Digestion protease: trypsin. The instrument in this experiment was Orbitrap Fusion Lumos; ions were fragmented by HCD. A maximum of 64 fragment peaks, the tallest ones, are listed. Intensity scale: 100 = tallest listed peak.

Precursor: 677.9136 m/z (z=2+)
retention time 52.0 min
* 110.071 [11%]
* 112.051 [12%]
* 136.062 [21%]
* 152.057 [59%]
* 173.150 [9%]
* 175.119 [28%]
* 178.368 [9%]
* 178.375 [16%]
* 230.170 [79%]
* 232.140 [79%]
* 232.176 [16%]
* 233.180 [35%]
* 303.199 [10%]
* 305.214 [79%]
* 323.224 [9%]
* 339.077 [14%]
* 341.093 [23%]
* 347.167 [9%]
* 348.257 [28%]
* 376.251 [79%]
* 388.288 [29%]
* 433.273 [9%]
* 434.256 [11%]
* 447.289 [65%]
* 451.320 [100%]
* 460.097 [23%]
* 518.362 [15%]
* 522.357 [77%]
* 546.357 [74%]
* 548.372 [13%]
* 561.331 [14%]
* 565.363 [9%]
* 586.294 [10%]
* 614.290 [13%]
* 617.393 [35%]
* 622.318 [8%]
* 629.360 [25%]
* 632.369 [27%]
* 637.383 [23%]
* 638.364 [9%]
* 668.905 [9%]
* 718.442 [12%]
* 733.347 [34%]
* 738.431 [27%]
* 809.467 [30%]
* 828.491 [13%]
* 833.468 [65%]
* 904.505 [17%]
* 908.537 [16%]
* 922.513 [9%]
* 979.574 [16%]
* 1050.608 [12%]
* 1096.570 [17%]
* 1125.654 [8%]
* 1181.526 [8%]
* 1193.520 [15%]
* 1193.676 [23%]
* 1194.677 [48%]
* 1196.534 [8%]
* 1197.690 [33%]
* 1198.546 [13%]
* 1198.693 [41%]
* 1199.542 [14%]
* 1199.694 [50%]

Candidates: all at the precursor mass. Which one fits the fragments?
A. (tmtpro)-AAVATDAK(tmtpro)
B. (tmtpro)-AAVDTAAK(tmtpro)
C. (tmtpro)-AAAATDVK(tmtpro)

Option: A; peptide: (tmtpro)-AAVATDAK(tmtpro). Matched b and y ions: 14 for A, 10 for B and 6 for C.

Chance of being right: 0.99
Identified fragments: 305.214 cleaved tag, 348.257 a(1), 376.251 b(1), 447.289 b(2), 451.320 y(1), 518.362 a(3), 522.357 y(2), 546.357 b(3), 617.393 b(4), 637.383 y(3), 668.905 precursor-18^2, 718.442 b(5), 738.431 y(4), 809.467 y(5), 833.468 b(6), 904.505 b(7), 908.537 y(6), 979.574 y(7)